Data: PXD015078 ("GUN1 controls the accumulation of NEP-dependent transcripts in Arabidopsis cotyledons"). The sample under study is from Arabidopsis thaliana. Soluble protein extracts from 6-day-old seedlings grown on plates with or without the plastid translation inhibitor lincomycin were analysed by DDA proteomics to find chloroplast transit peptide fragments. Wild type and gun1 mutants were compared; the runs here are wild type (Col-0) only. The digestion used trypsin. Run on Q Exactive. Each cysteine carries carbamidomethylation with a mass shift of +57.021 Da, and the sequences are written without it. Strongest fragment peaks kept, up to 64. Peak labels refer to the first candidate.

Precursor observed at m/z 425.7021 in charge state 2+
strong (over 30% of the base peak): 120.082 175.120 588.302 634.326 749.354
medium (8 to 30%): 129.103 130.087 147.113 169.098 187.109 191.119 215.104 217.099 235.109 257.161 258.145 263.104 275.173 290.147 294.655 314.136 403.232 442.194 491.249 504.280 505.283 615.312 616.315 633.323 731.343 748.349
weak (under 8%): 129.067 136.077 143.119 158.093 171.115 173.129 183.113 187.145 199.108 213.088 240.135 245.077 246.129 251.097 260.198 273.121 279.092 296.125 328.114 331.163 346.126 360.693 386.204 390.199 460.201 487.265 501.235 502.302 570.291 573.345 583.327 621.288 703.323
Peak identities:
147.11  y1 +K
275.17  y2 +Q
390.20  y3 +D
491.25  y4 +T
246.13  y4 2+
588.30  y5 +P
294.66  y5 2+
703.32  y6 +D
263.10  b2 +FD
129.10  y1-H2O
130.09  y1-NH3
257.16  y2-H2O
258.15  y2-NH3
570.29  y5-H2O
235.11  a2
296.13  int DPT-H2O
314.14  int DPT
442.19  int PTDQ
120.08  immonium F
Proposed peptides:
#1 FDPTDQK - high, 99%
Modifications: none; Chemical formula: C37H55N9O14; Theoretical neutral mass: 849.3868 Da; Mass error: +3.3 ppm; Bond coverage: 6 of 6; Neutral mass: 849.390 Da